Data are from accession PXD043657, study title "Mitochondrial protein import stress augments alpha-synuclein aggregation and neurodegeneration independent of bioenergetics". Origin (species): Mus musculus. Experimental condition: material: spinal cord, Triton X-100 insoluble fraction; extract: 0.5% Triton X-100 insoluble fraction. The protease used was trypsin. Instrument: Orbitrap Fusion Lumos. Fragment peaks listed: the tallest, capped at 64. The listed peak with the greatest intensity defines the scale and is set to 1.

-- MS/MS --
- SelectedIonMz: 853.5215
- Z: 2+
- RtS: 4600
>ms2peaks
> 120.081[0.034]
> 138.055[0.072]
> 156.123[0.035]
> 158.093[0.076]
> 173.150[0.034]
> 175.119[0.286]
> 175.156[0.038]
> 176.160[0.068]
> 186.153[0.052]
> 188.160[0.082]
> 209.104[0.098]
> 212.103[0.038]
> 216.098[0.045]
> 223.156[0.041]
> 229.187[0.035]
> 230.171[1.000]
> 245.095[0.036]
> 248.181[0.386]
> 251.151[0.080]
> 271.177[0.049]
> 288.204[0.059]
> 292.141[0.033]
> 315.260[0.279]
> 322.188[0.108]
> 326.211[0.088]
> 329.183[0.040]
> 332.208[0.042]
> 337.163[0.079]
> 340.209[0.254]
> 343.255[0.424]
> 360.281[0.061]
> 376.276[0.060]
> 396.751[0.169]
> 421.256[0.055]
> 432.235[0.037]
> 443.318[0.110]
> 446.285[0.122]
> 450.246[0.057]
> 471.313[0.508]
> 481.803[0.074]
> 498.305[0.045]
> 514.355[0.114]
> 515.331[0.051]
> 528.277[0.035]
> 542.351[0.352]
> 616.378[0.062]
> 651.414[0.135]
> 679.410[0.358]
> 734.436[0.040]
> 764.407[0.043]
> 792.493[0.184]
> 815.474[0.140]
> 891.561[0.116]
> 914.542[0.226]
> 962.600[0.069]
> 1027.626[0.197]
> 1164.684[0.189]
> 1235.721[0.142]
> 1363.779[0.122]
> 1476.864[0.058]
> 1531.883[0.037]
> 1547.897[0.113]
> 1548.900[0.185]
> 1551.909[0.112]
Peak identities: y1 at 175.119, y2 at 288.204, y4 at 515.331, y5 at 616.378, y7 at 815.474, y8 at 914.542, y9 at 1027.626, y10 at 1164.684, y11 at 1235.721, y12 at 1363.779, b1 at 343.255, b2 at 471.313, b3 at 542.351, b4 at 679.410, b5 at 792.493, b6 at 891.561, b6^2 at 446.285, b7 at 962.600, b7^2 at 481.803, y1-NH3 at 158.093, y2-NH3 at 271.177, y4-NH3 at 498.305, a1 at 315.260, a2 at 443.318, a3 at 514.355, a4 at 651.414, internal-AH at 209.104, internal-TN at 216.098, internal-HL-CO at 223.156, internal-HL at 251.151, internal-AHL at 322.188, internal-TNL at 329.183, internal-QAH at 337.163, internal-AHLV at 421.256, internal-QAHL at 450.246, whole tag at 230.171
Candidate peptides:
- [+229.1629]-LQAHLVAQTNLLR (99%)
PTMs: a TMT 6/10/11-plex tag on the N-terminus
Molecular formula: C73[13C]4H133N22[15N]O20
Calculated monoisotopic mass: 1705.0202 Da
Error: +4.8 ppm
Bond coverage: 11 of 12
Taxon: Mus musculus
Observed mass: 1705.028 Da
Order taken from the database: N10-L11